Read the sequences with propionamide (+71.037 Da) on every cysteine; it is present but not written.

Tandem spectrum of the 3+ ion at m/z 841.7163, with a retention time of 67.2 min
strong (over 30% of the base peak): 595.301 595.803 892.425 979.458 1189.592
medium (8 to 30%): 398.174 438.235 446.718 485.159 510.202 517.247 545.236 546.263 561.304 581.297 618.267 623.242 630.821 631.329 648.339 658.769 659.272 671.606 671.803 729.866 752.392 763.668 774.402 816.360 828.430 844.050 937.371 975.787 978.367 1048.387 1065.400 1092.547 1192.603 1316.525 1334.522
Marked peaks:
595.803: y11^2+ M+1
892.425: y8
595.301: y11^2+
1189.592: y11
979.458: y9
446.718: y8^2+
1065.400: b9
1092.547: y10
398.174: b3
1334.522: b12
828.430: y8-CH4SO
729.866: y14^2+
648.339: y6
561.304: y5
517.247: a4
545.236: b4
1048.387: b9-NH3
1316.525: b12-H2O
978.367: b8
630.821: y12^2+
Peptide call: YAYFN(+0.98)GCSSPTAPLSPM(+15.99)SPPGYK
Certainty: 80%
Could also be: YAYFN(+0.98)GCSSPTAPLSP(+15.99)MSPPGYK 10%
Protein: Gap junction alpha-1 protein (GJA1, P17302)

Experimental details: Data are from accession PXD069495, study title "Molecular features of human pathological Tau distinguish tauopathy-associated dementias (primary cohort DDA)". The sample is from Homo sapiens. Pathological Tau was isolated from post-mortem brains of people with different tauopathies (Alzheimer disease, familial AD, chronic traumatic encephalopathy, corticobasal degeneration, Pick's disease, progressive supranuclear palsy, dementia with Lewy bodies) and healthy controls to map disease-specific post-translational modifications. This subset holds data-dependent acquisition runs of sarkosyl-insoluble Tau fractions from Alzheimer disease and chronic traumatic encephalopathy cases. Experimental condition: material: cerebral cortex; clinical group: Alzheimer disease; extract: sarkosyl-insoluble fraction. Enzyme: trypsin. These spectra were measured on timsTOF Pro.